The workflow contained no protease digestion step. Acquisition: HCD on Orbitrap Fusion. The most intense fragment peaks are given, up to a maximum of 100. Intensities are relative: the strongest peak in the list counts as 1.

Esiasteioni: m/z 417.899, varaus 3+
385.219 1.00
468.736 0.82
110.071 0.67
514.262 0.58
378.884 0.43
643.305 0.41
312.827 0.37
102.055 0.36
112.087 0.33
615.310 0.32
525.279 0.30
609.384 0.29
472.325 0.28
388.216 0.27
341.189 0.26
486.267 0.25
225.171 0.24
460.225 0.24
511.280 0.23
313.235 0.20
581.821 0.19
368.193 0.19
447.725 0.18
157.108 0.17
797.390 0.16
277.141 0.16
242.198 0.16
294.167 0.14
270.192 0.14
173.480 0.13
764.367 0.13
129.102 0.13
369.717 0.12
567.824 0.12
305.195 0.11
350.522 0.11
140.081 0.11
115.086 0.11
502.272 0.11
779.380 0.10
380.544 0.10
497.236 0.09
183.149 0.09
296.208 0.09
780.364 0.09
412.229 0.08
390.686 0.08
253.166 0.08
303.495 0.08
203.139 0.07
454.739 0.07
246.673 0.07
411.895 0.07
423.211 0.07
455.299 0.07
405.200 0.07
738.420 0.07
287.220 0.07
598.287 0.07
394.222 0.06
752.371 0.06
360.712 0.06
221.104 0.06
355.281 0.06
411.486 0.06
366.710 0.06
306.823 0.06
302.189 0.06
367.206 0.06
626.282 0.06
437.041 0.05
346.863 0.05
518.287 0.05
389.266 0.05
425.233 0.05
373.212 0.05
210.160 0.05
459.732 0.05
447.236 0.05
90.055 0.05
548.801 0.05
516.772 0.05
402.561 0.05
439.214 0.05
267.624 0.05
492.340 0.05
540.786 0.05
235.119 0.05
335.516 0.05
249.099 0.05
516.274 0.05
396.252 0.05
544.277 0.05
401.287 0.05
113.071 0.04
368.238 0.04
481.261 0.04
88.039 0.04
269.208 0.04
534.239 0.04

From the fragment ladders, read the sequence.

The precursor at m/z 417.899 with charge 3+ has a neutral mass of 1250.675 Da.

Starting from water plus a proton (19.018), the y series reads from the C-terminus:
y1 90.055: +71.037 = A
y2 203.139: +113.084 = L/I
y4 472.325: +269.186 = tentatively L/I + R, order unknown
y5 609.384: +137.059 = H
y6 738.420: +129.036 = E
The last y ion falls 513.26 short of MH+, which corresponds to an unresolved gap

From a start of one proton (1.007), the b ions read from the N-terminal end:
b2 270.192: +269.185 = tentatively L/I + R, order unknown
b3 385.219: +115.027 = D
b4 514.262: +129.043 = E
b5 643.305: +129.043 = E
b6 780.364: +137.059 = H

Putting the steps together: <269.185>DEEH<269.186>LA. This is not a full sequence. L = Leu or Ile.

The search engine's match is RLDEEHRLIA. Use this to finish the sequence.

269.185: RL, 269.185 by calculation
269.186: RL, 269.185 by calculation
Calculated mass 1250.673 Da; observed 1250.675 Da.

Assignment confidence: 99%
Peak assignments: 90.055 is y_1+, 203.139 is y_2+, 472.325 is y_4+, 609.384 is y_5+, 305.195 is y_5++, 738.420 is y_6+, 369.717 is y_6++, 270.192 is b_2+, 385.219 is b_3+, 514.262 is b_4+, 643.305 is b_5+, 780.364 is b_6+, 390.686 is b_6++, 468.736 is b_7++, 525.279 is b_8++, 581.821 is b_9++, 455.299 is y_4-NH3+, 360.712 is y_6-H2O++, 425.233 is y_7-H2O++, 253.166 is b_2-NH3+, 367.206 is b_3-H2O+, 368.193 is b_3-NH3+, 497.236 is b_4-NH3+, 626.282 is b_5-NH3+, 459.732 is b_7-H2O++, 460.225 is b_7-NH3++, 516.274 is b_8-H2O++, 242.198 is a_2+, 486.267 is a_4+, 615.310 is a_5+, 752.371 is a_6+, 411.895 is precursor-H2O+++, 294.167 is int HR, 405.200 is int EHR-H2O, 423.211 is int EHR, 88.039 is immonium D, 102.055 is immonium E, 110.071 is immonium H, 112.087 is immonium R-NH3, 412.229 is precursor-H2O+++ 13C, 516.772 is b_8-H2O++ 13C